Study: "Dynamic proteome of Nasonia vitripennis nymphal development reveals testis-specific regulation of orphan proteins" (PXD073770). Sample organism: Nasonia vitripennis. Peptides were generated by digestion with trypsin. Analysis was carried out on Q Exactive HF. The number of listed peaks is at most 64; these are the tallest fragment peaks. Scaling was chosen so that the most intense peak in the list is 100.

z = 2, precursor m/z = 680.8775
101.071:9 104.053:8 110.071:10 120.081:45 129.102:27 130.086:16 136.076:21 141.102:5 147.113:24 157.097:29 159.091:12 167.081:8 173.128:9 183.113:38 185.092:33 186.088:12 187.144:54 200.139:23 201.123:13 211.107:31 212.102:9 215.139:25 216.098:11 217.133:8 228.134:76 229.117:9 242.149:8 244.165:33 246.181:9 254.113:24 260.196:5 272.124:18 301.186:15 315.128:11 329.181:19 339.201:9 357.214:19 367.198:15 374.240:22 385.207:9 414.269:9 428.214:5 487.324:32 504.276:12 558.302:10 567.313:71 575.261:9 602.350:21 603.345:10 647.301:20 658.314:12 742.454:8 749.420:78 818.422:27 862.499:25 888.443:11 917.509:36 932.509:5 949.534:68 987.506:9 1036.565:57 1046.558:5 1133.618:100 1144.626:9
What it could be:
* INPSSIFDIQVK (confident, 99%)
Monoisotopic mass: 1359.7398 Da; Precursor mass error: +0.5 ppm; Bonds covered: 10 of 11; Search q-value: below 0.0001; Organism: Nasonia vitripennis; Order not shown by the fragments: I1-N2
What each peak is:
147.113: y1
246.181: y2
374.240: y3
487.324: y4
602.350: y5
749.420: y6
862.499: y7
949.534: y8
1036.565: y9
1133.618: y10
567.313: y10++
228.134: b2
987.506: b9
129.102: y1-H2O
130.086: y1-NH3
357.214: y3-NH3
932.509: y8-NH3
558.302: y10-H2O++
211.107: b2-NH3
200.139: a2
157.097: int(PS-CO)
167.081: int(PS-H2O)
173.128: int(SI-CO)
183.113: int(SI-H2O)
185.092: int(PS)
201.123: int(SI)
212.102: int(NP)
229.117: int(DI)
242.149: int(IQ)
254.113: int(PSS-H2O)
272.124: int(PSS)
385.207: int(PSSI)
647.301: int(PSSIFD)
101.071: Imm-Q
120.081: Imm-F